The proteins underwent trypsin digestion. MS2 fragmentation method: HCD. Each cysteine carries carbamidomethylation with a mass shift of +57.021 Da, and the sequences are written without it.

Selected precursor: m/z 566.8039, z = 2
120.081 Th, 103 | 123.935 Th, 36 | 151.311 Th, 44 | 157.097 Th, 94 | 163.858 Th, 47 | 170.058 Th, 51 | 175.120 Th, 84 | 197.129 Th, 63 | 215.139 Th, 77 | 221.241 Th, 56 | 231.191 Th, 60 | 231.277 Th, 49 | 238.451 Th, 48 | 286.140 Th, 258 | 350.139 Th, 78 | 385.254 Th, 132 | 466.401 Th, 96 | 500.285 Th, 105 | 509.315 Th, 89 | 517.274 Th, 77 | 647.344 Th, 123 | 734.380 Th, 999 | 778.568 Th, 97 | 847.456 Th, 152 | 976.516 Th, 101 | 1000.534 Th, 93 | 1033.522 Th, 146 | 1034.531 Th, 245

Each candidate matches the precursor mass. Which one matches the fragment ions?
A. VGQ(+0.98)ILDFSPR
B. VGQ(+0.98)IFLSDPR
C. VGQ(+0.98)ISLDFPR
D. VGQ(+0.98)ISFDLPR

The peptide is VGQ(+0.98)ISFDLPR (D).

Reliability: 0.99
Assignments: 175.12 y1 | 385.25 y3 | 500.29 y4 | 647.34 y5 | 734.38 y6 | 847.46 y7 | 976.52 y8 | 1033.52 y9 | 517.27 y9^2 | 157.10 b2 | 286.14 b3 | 120.08 imm F